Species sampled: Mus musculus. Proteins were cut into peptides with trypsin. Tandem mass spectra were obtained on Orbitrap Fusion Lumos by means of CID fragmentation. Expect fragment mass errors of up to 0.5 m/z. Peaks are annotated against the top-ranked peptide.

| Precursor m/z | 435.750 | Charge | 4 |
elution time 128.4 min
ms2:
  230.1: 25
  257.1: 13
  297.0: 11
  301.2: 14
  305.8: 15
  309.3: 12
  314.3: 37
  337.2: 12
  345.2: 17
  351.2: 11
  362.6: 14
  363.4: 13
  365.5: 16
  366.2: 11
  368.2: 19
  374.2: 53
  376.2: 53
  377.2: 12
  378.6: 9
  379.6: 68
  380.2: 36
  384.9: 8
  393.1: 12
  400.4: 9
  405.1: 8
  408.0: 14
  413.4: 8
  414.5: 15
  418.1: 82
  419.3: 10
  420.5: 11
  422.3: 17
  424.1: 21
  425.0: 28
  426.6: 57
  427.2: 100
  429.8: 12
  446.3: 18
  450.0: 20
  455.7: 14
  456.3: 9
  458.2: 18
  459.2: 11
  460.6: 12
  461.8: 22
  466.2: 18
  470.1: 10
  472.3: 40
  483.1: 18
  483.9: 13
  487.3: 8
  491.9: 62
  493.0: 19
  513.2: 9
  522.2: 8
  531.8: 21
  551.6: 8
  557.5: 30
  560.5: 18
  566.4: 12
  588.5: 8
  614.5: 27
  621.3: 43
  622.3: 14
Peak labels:
376.2  y1
513.2  y2
314.3  y3(2+)
491.9  y6(2+)
560.5  y7(2+)
374.2  y7(3+)
345.2  b1
458.2  b2
621.3  b3
379.6  b4(2+)
557.5  b7(2+)
614.5  b8(2+)
551.6  y7-H2O(2+)
377.2  y1+i
622.3  b3+i
Shortlist: {"[+229.1629]-DLYHILENHK[+229.1629]": "99%"}
Modifications: a TMT 6/10/11-plex tag on the N-terminus and a TMT 6/10/11-plex tag on K10 | Intensity explained: 34% | Backbone bonds with an ion: 7 of 9 | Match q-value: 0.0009 | Protein: Homeobox protein SIX3 (Six3, Q62233) | Location: 148-157 | Taxon: Mus musculus | Neutral mass: 1738.971 Da | Residues the ladder does not order: I5-E7